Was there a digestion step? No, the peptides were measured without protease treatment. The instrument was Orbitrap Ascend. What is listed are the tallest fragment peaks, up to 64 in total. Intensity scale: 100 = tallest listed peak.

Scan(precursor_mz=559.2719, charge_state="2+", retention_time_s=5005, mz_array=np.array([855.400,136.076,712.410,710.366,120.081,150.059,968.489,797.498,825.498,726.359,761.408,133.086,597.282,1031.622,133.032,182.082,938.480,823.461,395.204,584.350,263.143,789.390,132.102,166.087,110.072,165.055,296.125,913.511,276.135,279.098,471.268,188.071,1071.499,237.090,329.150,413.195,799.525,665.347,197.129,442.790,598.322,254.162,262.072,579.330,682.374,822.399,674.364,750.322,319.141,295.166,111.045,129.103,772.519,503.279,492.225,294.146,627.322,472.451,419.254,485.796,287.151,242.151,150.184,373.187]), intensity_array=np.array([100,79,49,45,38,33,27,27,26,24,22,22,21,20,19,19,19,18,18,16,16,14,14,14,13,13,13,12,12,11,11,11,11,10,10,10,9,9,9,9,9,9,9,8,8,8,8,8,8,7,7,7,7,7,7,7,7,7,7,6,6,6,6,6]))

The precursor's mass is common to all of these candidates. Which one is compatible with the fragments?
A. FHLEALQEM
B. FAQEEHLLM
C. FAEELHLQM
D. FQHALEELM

Option: D; peptide: FQHALEELM.

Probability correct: 0.98
Explained peaks: Imm-H at 110.07; Imm-F at 120.08; y1 at 150.06; y2 at 263.14; b2 at 276.14; b3 at 413.20; b6 at 726.36; b7 at 855.40; b8 at 968.49